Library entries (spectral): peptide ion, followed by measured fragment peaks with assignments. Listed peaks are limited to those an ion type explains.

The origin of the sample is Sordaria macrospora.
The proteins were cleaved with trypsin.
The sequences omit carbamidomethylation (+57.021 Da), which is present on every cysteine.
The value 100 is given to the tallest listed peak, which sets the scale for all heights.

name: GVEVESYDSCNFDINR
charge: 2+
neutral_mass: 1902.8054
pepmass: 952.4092
peak_mz: [136.073, 157.097, 175.119, 201.123, 211.107, 229.118, 272.134, 286.139, 289.161, 357.213, 358.162, 385.207, 402.245, 486.256, 514.251, 517.272, 601.280, 664.340, 778.384, 938.413, 1025.444, 1123.450, 1140.470, 1303.533, 1373.545, 1390.569, 1391.572, 1501.611]
h: [6, 72, 14, 21, 11, 28, 6, 94, 30, 12, 7, 21, 41, 6, 6, 29, 6, 15, 25, 23, 88, 12, 94, 47, 18, 96, 100, 8]
label: ["imm. Y", "b2", "y1", "VE-CO internal", "VE-H2O internal", "VE internal", "y2-NH3", "b3", "y2", "a4", "EVE internal", "b4", "y3", "a5", "b5", "y4", "b6", "y5", "y6", "y7", "y8", "y9-NH3", "y9", "y10", "y11-NH3", "y11", "y11 isotope", "y12-H2O"]
Estimated confidence: 99%

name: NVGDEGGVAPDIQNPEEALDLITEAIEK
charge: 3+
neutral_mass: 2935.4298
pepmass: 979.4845
peak_mz: [213.087, 214.119, 227.103, 258.145, 276.155, 326.172, 356.146, 389.240, 427.182, 454.230, 460.276, 470.190, 515.209, 568.274, 589.321, 655.290, 690.366, 711.295, 728.320, 782.333, 799.357, 803.450, 916.531, 1011.443, 1031.561, 1107.501, 1144.641, 1215.685, 1344.726, 1349.591, 1366.621, 1570.828]
h: [28, 20, 41, 20, 26, 17, 54, 22, 33, 28, 44, 15, 16, 42, 25, 31, 89, 44, 45, 80, 69, 61, 46, 14, 100, 16, 68, 58, 51, 21, 35, 77]
label: ["PD internal", "b2", "PE internal", "y2-H2O", "y2", "PDI internal", "PEE internal", "y3", "PEEA internal", "PDIQ internal", "y4", "NPEE internal", "b5", "PDIQN internal", "y5", "PEEALD internal", "y6", "b8-NH3", "b8", "b9-NH3", "b9", "y7", "y8", "b11", "y9", "b12-NH3", "y10", "y11", "y12", "b14-NH3", "b14", "y14"]
Estimated confidence: 99%

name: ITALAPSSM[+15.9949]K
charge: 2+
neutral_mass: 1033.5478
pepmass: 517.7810
peak_mz: [84.081, 86.097, 129.102, 145.097, 147.113, 157.134, 173.092, 185.128, 187.144, 197.128, 215.139, 256.165, 268.165, 283.135, 286.175, 294.147, 357.212, 381.179, 468.211, 501.266, 547.254, 565.265, 572.303, 618.289, 636.301, 685.388, 749.385, 756.423, 820.422, 921.469]
h: [11, 100, 15, 5, 8, 9, 10, 14, 55, 41, 35, 6, 52, 5, 29, 5, 15, 9, 5, 47, 7, 95, 29, 5, 48, 12, 19, 37, 41, 13]
label: ["imm. K-NH3", "imm. L/I", "y1-H2O", "TA-CO internal", "y1", "AL-CO internal", "TA internal", "AL internal", "a2", "b2-H2O", "b2", "ALA internal", "b3-H2O", "y5 2+", "b3", "y2", "TALA internal", "y3", "y4", "y5-CH4SO", "y5-H2O", "y5", "y6-CH4SO", "y6-H2O", "y6", "y7-CH4SO", "y7", "y8-CH4SO", "y8", "y9"]
Estimated confidence: 99%

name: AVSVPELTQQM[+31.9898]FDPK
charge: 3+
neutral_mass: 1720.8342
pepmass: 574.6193
peak_mz: [129.102, 143.117, 147.113, 159.113, 171.113, 187.107, 199.107, 226.155, 227.102, 240.134, 244.165, 258.145, 339.202, 340.186, 441.234, 506.259, 554.188, 569.292, 669.285, 683.317, 697.347, 780.320, 797.348, 908.377, 925.404, 1026.450, 1139.537, 1268.560, 1347.612, 1365.642]
h: [8, 66, 8, 14, 30, 4, 13, 15, 36, 27, 100, 10, 13, 19, 5, 4, 11, 5, 9, 5, 4, 4, 17, 7, 11, 18, 13, 5, 3, 3]
label: ["y1-H2O", "a2", "y1", "VS-CO internal", "b2", "VS internal", "PE-CO internal", "y2-H2O", "PE internal", "b3-H2O", "y2", "b3", "b4-H2O", "PEL internal", "PELT internal", "y4", "QM[+31.9898]FD internal", "PELTQ internal", "y5", "y11 2+", "PELTQQ internal", "y6-NH3", "y6", "y7-NH3", "y7", "y8", "y9", "y10", "y11-H2O", "y11"]
Estimated confidence: 90%